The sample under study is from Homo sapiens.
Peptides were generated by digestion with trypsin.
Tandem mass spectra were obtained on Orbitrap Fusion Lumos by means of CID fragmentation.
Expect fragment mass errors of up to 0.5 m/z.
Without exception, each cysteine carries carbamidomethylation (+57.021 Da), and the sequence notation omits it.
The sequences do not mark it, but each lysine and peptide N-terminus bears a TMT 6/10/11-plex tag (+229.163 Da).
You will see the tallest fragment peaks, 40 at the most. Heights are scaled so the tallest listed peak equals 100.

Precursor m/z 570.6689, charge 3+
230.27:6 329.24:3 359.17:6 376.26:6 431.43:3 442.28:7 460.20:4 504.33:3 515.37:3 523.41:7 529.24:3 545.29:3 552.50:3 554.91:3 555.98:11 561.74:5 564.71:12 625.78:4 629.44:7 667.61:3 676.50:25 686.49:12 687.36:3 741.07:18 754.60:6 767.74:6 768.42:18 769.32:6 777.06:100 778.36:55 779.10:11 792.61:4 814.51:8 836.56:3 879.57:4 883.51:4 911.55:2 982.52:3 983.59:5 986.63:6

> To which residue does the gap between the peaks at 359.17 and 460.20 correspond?
The gap equals 101.03 and corresponds to threonine (T), which has a residue mass of 101.05.

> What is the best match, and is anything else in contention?
ETLLQSYNKR [99%]

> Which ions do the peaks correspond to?
359.17: b1
460.20: b2
515.37: y2-NH3
545.29: a3
564.71: p-H2O 3+
629.44: y3-NH3
676.50: y9 2+
686.49: b4
687.36: b4 iso1
768.42: b9 2+
814.51: b5
883.51: b6-H2O

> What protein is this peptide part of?
Mediator of RNA polymerase II transcription subunit 22 (MED22, Q15528), residues 12 to 21.

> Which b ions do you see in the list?
b1, b2, b4, b5 and b9.